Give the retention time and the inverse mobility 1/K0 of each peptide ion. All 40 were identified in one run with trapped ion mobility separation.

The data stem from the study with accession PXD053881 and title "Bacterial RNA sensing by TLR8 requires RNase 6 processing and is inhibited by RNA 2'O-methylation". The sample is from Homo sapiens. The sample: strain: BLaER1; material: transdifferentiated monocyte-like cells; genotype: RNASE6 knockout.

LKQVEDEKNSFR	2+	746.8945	9.9	1.041
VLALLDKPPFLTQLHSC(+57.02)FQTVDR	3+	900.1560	83.8	1.007
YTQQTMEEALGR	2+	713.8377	39.1	0.996
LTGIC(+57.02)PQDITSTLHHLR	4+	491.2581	68.0	0.772
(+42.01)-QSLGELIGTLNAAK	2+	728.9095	80.3	1.034
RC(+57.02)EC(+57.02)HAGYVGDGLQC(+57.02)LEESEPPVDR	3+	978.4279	56.5	0.996
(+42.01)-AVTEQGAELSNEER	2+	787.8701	26.3	0.999
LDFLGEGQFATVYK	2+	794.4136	78.1	1.043
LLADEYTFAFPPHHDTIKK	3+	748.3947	64.4	0.925
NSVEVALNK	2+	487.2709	19.7	0.826
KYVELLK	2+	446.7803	22.5	0.853
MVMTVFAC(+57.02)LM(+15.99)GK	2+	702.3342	75.9	0.974
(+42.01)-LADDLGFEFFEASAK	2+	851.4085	90.0	1.130
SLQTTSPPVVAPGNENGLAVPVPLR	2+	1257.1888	77.3	1.301
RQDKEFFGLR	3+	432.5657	28.5	0.757
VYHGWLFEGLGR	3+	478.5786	70.3	0.783
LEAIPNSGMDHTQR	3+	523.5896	23.9	0.832
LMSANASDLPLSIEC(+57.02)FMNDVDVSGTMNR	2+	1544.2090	93.5	1.456
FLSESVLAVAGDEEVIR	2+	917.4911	79.6	1.120
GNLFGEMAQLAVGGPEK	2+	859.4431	85.5	1.079
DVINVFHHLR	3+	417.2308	47.0	0.740
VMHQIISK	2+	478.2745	9.1	0.832
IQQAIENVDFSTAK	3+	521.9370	64.6	0.814
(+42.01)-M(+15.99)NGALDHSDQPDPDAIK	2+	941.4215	36.5	1.120
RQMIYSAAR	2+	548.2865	9.6	0.871
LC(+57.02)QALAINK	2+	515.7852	26.3	0.850
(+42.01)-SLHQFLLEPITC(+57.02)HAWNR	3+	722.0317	81.1	0.949
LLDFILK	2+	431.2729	76.2	0.787
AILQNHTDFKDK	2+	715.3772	13.6	1.012
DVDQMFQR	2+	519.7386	39.7	0.853
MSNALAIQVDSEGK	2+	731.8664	44.4	0.962
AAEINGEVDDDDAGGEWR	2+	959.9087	43.4	1.095
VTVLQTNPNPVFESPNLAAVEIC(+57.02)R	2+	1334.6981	82.8	1.399
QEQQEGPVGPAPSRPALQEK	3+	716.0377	25.5	0.901
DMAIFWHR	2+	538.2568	59.1	0.854
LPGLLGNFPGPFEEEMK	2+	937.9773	88.2	1.130
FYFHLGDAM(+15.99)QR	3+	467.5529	50.6	0.749
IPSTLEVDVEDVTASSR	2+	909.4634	71.3	1.136
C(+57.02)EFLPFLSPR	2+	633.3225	81.2	0.950
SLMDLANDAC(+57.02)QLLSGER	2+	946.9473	91.3	1.120